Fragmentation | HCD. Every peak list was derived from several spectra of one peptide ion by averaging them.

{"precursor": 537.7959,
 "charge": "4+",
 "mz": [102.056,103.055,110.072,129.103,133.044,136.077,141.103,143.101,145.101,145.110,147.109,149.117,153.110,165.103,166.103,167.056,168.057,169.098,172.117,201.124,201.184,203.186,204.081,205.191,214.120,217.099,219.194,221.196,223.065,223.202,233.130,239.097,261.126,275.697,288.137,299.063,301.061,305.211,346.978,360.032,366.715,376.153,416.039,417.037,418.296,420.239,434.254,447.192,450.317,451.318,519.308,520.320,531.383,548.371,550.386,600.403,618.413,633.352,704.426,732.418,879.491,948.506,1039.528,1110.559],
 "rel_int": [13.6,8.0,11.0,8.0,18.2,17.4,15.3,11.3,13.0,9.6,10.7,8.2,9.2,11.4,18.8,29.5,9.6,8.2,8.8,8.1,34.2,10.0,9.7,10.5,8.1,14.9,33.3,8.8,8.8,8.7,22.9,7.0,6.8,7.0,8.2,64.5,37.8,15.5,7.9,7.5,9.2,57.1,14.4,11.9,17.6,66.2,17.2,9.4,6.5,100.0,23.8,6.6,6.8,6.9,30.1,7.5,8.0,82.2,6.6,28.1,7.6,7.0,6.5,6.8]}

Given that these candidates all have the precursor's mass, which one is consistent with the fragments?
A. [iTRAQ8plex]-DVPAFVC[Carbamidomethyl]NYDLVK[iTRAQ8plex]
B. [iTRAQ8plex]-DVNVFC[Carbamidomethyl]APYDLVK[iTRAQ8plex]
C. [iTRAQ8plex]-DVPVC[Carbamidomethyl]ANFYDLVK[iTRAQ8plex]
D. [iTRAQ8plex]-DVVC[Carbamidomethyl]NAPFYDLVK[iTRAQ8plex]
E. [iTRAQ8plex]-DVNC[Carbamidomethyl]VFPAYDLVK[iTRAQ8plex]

Final answer: B, [iTRAQ8plex]-DVNVFC[Carbamidomethyl]APYDLVK[iTRAQ8plex]. Matched ions (b and y): 5 for A, 10 for B, 5 for C, 5 for D and 7 for E.

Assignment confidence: high
Ion assignments: y1+ (451.32), b3+ (633.35), b1+ (420.24), internal PYD (376.15), y2+ (550.39), b4+ (732.42), b2+ (519.31), imm. C(cam) (133.04), imm. Y (136.08), cleaved tag (305.21), internal APYD (447.19), b5+ (879.49), y2++ (275.70), b7+ (1110.56), a4+ (704.43), b2+ isotope (520.32), b6+ (1039.53)